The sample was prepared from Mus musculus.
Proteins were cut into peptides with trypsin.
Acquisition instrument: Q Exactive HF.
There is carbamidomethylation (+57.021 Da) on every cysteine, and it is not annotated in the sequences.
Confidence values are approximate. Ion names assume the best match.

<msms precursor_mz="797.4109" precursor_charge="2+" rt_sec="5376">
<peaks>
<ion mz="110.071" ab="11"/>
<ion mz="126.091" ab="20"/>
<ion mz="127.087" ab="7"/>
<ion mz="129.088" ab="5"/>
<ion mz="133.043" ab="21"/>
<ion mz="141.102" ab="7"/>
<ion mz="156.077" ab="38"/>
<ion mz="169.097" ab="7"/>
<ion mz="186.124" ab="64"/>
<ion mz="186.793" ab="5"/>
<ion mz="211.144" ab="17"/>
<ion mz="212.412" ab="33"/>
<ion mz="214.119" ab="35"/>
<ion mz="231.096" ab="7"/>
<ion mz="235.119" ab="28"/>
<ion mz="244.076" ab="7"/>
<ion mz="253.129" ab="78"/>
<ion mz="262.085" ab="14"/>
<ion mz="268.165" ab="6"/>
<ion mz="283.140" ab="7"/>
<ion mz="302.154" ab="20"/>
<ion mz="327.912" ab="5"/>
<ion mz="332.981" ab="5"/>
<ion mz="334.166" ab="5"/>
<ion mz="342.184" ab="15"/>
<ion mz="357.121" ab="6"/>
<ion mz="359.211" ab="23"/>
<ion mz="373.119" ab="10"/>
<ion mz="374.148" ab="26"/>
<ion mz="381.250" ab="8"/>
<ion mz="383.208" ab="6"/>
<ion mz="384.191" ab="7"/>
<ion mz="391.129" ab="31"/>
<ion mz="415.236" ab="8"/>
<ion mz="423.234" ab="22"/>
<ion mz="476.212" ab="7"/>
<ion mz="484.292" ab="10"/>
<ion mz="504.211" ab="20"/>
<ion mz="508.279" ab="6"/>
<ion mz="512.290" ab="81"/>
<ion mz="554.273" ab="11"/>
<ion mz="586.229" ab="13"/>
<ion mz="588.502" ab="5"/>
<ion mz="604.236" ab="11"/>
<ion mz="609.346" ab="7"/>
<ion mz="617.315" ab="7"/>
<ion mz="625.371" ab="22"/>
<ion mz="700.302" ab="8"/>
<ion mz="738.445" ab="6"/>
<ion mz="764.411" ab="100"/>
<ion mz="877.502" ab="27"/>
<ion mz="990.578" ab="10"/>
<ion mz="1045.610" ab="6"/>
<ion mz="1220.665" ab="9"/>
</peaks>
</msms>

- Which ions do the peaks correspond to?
  110.071 immonium H, 126.091 immonium K(ac)-NH3, 133.043 immonium C(cam), 156.077 y1, 186.124 a2, 211.144 LP internal, 214.119 b2, 231.096 TE internal, 235.119 y2-H2O, 244.076 CT-H2O internal, 253.129 y2, 262.085 CT internal, 268.165 K(ac)P internal, 302.154 MK(ac) internal, 342.184 PIM internal, 357.121 b3-NH3, 373.119 CTE-H2O internal, 374.148 b3, 391.129 CTE internal, 415.236 IMK(ac) internal, 423.234 y3, 504.211 CTEL internal, 512.290 PIMK(ac) internal, 554.273 y4, 586.229 b5-H2O, 604.236 b5, 609.346 PIMK(ac)P internal, 700.302 b6-NH3, 764.411 y6, 877.502 y7, 990.578 y8, 1220.665 y10

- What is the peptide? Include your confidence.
  NVCTELLPIMK(ac)PH 99%

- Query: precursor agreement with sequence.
  Expected m/z 797.4100; deviation +1.1 ppm.

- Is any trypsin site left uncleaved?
  Missed cleavages: none.

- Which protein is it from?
  Carbonyl reductase [NADPH] 3 (Cbr3, Q8K354), residues 120 to 132.